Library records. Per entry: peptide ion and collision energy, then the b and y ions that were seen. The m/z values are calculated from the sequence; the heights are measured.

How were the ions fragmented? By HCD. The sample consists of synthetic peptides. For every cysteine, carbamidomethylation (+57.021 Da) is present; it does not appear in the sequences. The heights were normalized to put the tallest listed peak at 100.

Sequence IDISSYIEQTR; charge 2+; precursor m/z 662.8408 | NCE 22
175.1190:24 = y1,
229.1183:34 = b2,
276.1666:11 = y2,
342.2024:21 = b3,
404.2252:16 = y3,
429.2344:18 = b4,
533.2678:39 = y4,
548.7853:34 = y9^2,
646.3519:45 = y5,
679.3297:21 = b6,
792.4138:11 = b7,
809.4152:47 = y6,
896.4472:71 = y7,
921.4564:8 = b8,
983.4792:100 = y8,
1096.5634:37 = y9,
1211.5902:16 = y10

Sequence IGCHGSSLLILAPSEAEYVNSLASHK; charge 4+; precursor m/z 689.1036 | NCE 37
147.1128:6 = y1,
171.1128:3 = b2,
284.1717:18 = y2,
371.2037:20 = y3,
406.6896:11 = b8^2,
442.2408:22 = y4,
463.2317:17 = b9^2,
468.2024:8 = b4,
509.7694:3 = y9^2,
511.2511:3 = y14^3,
519.7737:6 = b10^2,
525.2238:3 = b5,
555.3250:10 = y5,
576.3157:2 = b11^2,
612.2559:9 = b6,
642.3569:19 = y6,
699.2879:26 = b7,
717.8466:7 = y13^2,
756.3999:41 = y7,
766.3730:52 = y14^2,
801.8915:8 = y15^2,
812.3719:71 = b8,
855.4683:32 = y8,
858.4336:2 = y16^2,
868.4378:2 = b17^2,
925.4560:100 = b9,
1018.5316:31 = y9,
1038.5400:38 = b10,
1147.5742:19 = y10,
1151.6241:3 = b11,
1218.6113:22 = y11,
1222.6613:3 = b12,
1347.6539:8 = y12,
1434.6859:11 = y13,
1531.7388:3 = y14

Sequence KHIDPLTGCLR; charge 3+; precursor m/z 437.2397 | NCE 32
175.1190:11 = y1,
247.6397:7 = b4^2,
266.1612:5 = b2,
288.2030:6 = y2,
296.1661:11 = b5^2,
303.6550:2 = y5^2,
352.7081:2 = b6^2,
379.2452:8 = b3,
448.2337:6 = y3,
494.2722:19 = b4,
505.2551:50 = y4,
591.3250:6 = b5,
606.3028:100 = y5,
704.4090:5 = b6,
719.3868:5 = y6,
816.4396:3 = y7

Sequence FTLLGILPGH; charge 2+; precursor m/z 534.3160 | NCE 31
156.0768:16 = y1,
213.0982:4 = y2,
249.1234:19 = b2,
310.1510:100 = y3,
353.7159:2 = y7^2,
362.2074:9 = b3,
423.2350:21 = y4,
475.2915:2 = b4,
532.3130:2 = b5,
536.3191:3 = y5,
593.3406:38 = y6,
706.4246:21 = y7,
819.5087:11 = y8,
920.5564:2 = y9

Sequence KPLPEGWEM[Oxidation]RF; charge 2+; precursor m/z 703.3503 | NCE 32
166.0863:7 = y1,
226.1550:27 = b2,
339.2391:69 = b3,
436.2918:3 = b4,
469.2228:9 = y3,
534.2344:49 = y8^2,
565.3344:6 = b5,
590.7764:6 = y9^2,
620.8108:4 = b10^2,
639.3028:7 = y10^2,
784.3447:3 = y5,
808.4352:3 = b7,
841.3661:21 = y6,
937.4778:9 = b8,
970.4088:10 = y7,
1067.4615:100 = y8,
1180.5455:19 = y9,
1277.5983:24 = y10

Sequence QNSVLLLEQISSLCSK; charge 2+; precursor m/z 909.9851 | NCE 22
394.1755:50 = y3,
594.2916:50 = y5,
681.3236:75 = y6,
922.4662:50 = y8,
1051.5088:100 = y9,
1164.5929:100 = y10,
1277.6770:75 = y11,
1390.7610:75 = y12

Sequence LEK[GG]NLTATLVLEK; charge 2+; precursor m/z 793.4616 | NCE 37
147.1128:76 = y1,
243.1339:48 = b2,
276.1554:56 = y2,
389.2395:96 = y3,
485.2718:62 = b3,
488.3079:68 = y4,
601.3920:28 = y5,
702.4396:40 = y6,
773.4767:53 = y7,
874.5244:100 = y8,
884.4836:12 = b7,
985.5313:18 = b8,
987.6085:35 = y9,
1101.6514:55 = y10,
1343.7893:11 = y11

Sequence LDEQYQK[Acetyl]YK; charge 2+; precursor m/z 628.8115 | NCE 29
147.1128:22 = y1,
229.1183:64 = b2,
310.1761:31 = y2,
358.1609:18 = b3,
386.2054:5 = y5^2,
450.2347:1 = y6^2,
480.2816:52 = y3,
486.2195:11 = b4,
514.7560:2 = y7^2,
572.2695:2 = y8^2,
608.3402:46 = y4,
649.2828:5 = b5,
771.4036:100 = y5,
777.3414:2 = b6,
899.4622:40 = y6,
947.4469:2 = b7,
1028.5048:50 = y7,
1143.5317:56 = y8

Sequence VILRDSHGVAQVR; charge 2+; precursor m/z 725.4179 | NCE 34
175.1190:100 = y1,
213.1598:43 = b2,
274.1874:11 = y2,
411.2350:10 = b7^2,
439.7458:66 = b8^2,
473.2831:22 = y4,
482.3449:20 = b4,
484.7491:6 = y9^2,
489.2800:39 = b9^2,
524.7985:60 = b10^2,
562.7996:18 = y10^2,
588.8278:75 = b11^2,
597.3719:58 = b5,
619.3416:22 = y11^2,
629.3729:52 = y6,
638.3621:19 = b12^2,
684.4039:9 = b6,
766.4318:32 = y7,
821.4628:23 = b7,
853.4639:94 = y8,
878.4843:12 = b8,
968.4908:62 = y9,
977.5527:23 = b9,
1048.5898:15 = b10,
1176.6484:20 = b11,
1275.7168:19 = b12

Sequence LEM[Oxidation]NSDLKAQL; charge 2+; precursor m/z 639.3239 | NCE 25
132.1019:10 = y1,
243.1339:56 = b2,
260.1605:16 = y2,
331.1976:13 = y3,
390.1693:20 = b3,
459.2926:30 = y4,
474.2288:2 = b8^2,
504.2122:8 = b4,
509.7473:34 = b9^2,
518.2606:100 = y9^2,
572.3766:19 = y5,
573.7766:55 = b10^2,
582.7819:24 = y10^2,
591.2443:8 = b5,
687.4036:19 = y6,
706.2712:13 = b6,
774.4356:20 = y7,
819.3553:14 = b7,
888.4785:30 = y8,
947.4503:6 = b8,
1018.4874:22 = b9,
1035.5139:28 = y9,
1146.5459:6 = b10,
1164.5565:4 = y10

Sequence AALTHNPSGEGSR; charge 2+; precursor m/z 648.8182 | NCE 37
143.0815:6 = b2,
175.1190:6 = y1,
256.1656:7 = b3,
319.1725:12 = y3,
357.2133:4 = b4,
470.7152:11 = y9^2,
494.2722:7 = b5,
505.2365:4 = y5,
521.2390:5 = y10^2,
592.2686:5 = y6,
608.3151:8 = b6,
613.2996:2 = y12^2,
689.3213:100 = y7,
803.3642:56 = y8,
940.4232:28 = y9,
1041.4708:17 = y10,
1154.5549:2 = y11